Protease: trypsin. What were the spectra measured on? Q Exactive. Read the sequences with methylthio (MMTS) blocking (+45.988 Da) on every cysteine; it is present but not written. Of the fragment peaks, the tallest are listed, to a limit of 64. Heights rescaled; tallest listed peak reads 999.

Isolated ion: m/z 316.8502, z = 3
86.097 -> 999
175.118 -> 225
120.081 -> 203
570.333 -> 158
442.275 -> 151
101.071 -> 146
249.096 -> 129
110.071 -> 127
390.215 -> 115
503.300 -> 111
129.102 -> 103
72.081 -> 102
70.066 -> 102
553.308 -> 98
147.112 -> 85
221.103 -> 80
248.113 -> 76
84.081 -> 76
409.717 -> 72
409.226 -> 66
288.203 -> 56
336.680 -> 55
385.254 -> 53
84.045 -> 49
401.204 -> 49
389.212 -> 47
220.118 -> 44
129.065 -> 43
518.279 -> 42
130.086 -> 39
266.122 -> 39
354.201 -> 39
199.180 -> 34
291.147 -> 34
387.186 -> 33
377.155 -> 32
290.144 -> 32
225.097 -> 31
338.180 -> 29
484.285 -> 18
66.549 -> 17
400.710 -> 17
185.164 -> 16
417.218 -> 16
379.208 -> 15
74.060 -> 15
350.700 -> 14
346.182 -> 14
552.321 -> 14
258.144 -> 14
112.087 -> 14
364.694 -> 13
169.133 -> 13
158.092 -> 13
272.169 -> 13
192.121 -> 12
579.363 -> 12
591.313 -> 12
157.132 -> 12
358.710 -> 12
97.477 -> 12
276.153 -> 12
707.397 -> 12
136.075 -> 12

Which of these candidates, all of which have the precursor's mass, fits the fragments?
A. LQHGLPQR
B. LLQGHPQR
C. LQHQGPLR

Answer C: LQHQGPLR. Tally of matched b and y ions: 5 for A, 1 for B and 8 for C.

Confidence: 0.99
Fragment ions: immonium L/I (86.097), y(1) (175.118), y(5) (570.333), y(4) (442.275), immonium Q (101.071), immonium H (110.071), immonium P (70.066), y(5)-NH3 (553.308), y(7)-NH3(2+) (409.717), y(2) (288.203), y(3) (385.254), immonium Q-NH3 (84.045), internal QH (266.122), y(6)(2+) (354.201), b(3) (379.208), immonium R-NH3 (112.087), y(1)-NH3 (158.092), y(6) (707.397)